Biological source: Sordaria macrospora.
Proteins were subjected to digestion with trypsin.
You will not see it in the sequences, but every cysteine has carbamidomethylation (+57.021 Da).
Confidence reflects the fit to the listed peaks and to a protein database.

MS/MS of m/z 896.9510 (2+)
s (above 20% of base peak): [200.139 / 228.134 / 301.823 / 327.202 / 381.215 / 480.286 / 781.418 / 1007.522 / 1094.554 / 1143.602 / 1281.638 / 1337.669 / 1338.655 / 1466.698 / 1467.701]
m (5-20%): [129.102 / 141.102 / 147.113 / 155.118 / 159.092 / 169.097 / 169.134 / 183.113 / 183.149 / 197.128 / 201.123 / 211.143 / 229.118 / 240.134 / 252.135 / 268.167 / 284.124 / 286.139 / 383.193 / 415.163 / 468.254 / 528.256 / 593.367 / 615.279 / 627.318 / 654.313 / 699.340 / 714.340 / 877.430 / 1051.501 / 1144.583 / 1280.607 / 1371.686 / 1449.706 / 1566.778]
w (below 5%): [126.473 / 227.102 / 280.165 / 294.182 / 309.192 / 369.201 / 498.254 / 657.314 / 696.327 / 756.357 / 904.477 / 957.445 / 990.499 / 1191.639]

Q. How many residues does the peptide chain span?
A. 16 residues long.

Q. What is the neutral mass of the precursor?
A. Applying (m/z − 1.00728) × 2 yields 1791.887 Da.

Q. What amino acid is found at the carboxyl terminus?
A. Lysine, written K.

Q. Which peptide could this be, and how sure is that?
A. NLVEGWSPEGMIVSFK (99%)

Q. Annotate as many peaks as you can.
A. 129.10 (y_1-H2O); 147.11 (y_1); 159.09 (imm. W); 200.14 (a_2); 201.12 (int(VE-CO)); 227.10 (int(PE)); 228.13 (b_2); 229.12 (int(VE)); 284.12 (int(PEG)); 286.14 (int(VEG)); 294.18 (y_2); 309.19 (b_3-H2O); 327.20 (b_3); 381.22 (y_3); 415.16 (int(PEGM)); 480.29 (y_4); 593.37 (y_5); 627.32 (int(PEGMIV)); 699.34 (b_6); 781.42 (y_7); 990.50 (y_9-NH3); 1007.52 (y_9); 1094.55 (y_10); 1337.67 (y_12); 1466.70 (y_13); 1467.70 (y_13 13C)

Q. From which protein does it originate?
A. Phosphopantothenate-cysteine ligase (SMACR_05243, A0A8S8ZTD0), residues 287 to 302.